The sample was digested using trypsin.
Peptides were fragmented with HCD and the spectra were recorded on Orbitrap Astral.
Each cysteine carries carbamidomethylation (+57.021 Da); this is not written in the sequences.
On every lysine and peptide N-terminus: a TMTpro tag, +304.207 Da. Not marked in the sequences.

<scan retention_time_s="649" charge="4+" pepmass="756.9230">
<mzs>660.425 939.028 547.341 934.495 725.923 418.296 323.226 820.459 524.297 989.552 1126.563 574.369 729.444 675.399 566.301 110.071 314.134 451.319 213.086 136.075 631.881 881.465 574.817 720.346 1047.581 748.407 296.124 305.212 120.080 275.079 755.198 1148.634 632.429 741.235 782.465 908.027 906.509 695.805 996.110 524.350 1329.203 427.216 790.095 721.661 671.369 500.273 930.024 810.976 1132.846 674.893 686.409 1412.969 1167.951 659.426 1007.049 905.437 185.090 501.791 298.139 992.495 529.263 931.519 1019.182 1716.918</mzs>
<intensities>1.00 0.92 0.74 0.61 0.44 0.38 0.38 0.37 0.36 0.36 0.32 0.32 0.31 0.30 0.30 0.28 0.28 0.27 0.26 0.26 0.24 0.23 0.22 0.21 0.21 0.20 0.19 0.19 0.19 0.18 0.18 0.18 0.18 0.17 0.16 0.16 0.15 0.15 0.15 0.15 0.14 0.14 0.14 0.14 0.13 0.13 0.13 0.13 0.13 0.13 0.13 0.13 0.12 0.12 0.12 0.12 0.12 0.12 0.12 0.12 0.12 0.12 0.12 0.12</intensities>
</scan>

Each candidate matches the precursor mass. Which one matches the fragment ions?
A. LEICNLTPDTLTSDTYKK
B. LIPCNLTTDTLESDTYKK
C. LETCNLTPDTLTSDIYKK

Best fit: A
Matched b and y ion counts: 15 for A, 5 for B and 3 for C.

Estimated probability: 99%
Ion assignments: 136.075 (immonium Y); 185.090 (int PD-CO); 213.086 (int PD); 275.079 (int CN); 296.124 (int TPD-H2O); 305.212 (tag ion); 314.134 (int TPD); 418.296 (b1); 427.216 (int LTPD); 451.319 (y1); 547.341 (b2); 574.369 (y4++); 631.881 (y5++); 632.429 (a3); 660.425 (b3); 675.399 (y6++); 725.923 (y7++); 782.465 (y8++); 820.459 (b4); 906.509 (a5); 930.024 (y11-H2O++); 934.495 (b5); 939.028 (y11++); 989.552 (y12++); 1047.581 (b6); 1148.634 (b7)